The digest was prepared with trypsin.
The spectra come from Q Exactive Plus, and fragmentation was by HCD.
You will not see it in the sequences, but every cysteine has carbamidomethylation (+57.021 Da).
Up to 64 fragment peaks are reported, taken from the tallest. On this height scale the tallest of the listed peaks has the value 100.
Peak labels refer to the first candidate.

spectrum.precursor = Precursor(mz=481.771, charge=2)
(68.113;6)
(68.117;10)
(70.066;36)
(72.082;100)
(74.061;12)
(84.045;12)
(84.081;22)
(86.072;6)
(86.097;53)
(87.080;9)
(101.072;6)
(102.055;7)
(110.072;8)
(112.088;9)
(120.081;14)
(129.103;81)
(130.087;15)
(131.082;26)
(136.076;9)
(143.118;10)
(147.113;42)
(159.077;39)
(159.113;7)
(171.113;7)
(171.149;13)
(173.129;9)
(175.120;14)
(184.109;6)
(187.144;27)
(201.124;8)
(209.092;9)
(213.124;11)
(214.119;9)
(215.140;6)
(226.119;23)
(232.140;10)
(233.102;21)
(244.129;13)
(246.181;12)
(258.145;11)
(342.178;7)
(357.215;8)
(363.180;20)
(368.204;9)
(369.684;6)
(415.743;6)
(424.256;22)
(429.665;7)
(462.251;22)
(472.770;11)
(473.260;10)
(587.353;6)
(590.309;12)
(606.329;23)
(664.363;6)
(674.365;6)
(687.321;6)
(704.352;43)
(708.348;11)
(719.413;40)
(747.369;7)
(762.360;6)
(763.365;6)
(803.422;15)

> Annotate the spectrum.
147.11 = y1 +K; 246.18 = y2 +V; 606.33 = y5 +CSI; 719.41 = y6 +L; 424.26 = y7++ +K; 244.13 = b2 +DK; 357.22 = b3 +L; 129.10 = y1-H2O; 130.09 = y1-NH3; 215.14 = y4-NH3++; 415.74 = y7-NH3++; 226.12 = b2-H2O; 472.77 = precursor-H2O++; 473.26 = precursor-NH3++; 72.08 = Imm-V; 84.08 = Imm-K-NH3; 86.10 = Imm-L/I

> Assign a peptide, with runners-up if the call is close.
DKLCSIVK
Posterior probability: 95%

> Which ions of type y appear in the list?
y1, y2, y5, y6 and y7.

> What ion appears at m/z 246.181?
Ion: y2. m/z: 246.181. Corresponds to the last 2 residues (VK), charge 1+.